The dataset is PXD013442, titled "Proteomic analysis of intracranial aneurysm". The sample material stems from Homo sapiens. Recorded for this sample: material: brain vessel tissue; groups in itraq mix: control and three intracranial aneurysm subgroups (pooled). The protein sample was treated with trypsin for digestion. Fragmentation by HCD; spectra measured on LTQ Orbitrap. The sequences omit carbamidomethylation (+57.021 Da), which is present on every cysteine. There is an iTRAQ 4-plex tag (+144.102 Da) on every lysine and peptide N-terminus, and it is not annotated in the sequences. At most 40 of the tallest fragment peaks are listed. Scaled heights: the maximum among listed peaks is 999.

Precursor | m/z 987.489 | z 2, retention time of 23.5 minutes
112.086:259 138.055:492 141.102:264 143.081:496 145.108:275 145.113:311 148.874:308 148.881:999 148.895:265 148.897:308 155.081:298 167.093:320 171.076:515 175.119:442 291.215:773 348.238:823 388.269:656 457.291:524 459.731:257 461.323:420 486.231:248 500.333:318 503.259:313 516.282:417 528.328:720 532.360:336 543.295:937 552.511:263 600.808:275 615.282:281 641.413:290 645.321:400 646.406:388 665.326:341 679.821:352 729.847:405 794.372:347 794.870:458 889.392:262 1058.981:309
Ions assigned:
m/z 175.119: y1 +R
m/z 503.259: y4 +QAE
m/z 543.295: y9^2
m/z 600.808: y10^2 +D
m/z 665.326: y11^2 +E
m/z 729.847: y12^2 +E
m/z 794.372: y13^2 +E
m/z 516.282: b3 +LEE
m/z 645.321: b4 +E
m/z 889.392: b6 +ED
m/z 679.821: b10^2
m/z 486.231: y4-17
m/z 112.086: imm. R-17
m/z 145.108: tag ion
m/z 794.870: y13^2 M+1
Peptide: LEEEEDRGQQLQAER - high, 99%
Modified residues: only the fixed ones
Matched intensity: 34%
Bonds covered: 8 of 14
From protein: Myosin-11 (MYH11, P35749)
Position in protein: 931-945
Species: Homo sapiens
Stretches of unproven order: L1-E2, R7-Q10, Q12-E14